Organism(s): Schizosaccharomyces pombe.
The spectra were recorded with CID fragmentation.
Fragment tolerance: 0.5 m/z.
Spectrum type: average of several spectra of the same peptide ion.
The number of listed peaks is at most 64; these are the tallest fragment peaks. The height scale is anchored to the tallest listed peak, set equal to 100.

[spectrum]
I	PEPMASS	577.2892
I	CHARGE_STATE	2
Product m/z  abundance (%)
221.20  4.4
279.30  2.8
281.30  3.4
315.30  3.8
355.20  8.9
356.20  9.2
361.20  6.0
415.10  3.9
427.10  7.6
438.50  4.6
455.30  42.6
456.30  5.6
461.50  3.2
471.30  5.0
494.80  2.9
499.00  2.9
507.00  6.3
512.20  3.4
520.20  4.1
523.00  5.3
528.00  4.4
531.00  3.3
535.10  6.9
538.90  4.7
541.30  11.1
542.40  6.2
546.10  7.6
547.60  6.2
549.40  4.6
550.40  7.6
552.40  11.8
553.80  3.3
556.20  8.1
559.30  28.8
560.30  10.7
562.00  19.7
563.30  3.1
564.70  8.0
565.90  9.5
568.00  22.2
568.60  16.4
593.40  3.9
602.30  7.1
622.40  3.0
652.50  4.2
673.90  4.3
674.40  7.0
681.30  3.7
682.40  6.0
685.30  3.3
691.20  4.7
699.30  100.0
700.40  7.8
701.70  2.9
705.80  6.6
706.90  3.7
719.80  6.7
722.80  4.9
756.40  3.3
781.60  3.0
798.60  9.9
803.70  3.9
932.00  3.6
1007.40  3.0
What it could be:
  C(+39.99)VLVFNSFGK (99%)
Modified residues: cyclised carbamidomethylation on C1 | Share of listed intensity explained: 40% | From protein: E3 ubiquitin-protein ligase listerin (rkr1, O74349) | Protein's organism: Schizosaccharomyces pombe | Stretches of unproven order: C1-L3, N6-G9
Ion assignments:
356.20,b3
455.30,b4
552.40,y5
568.60,precursor-H2O^2+
602.30,b5
681.30,y6-H2O
682.40,y6-NH3
699.30,y6
700.40,y6 isotope
798.60,y7
1007.40,b9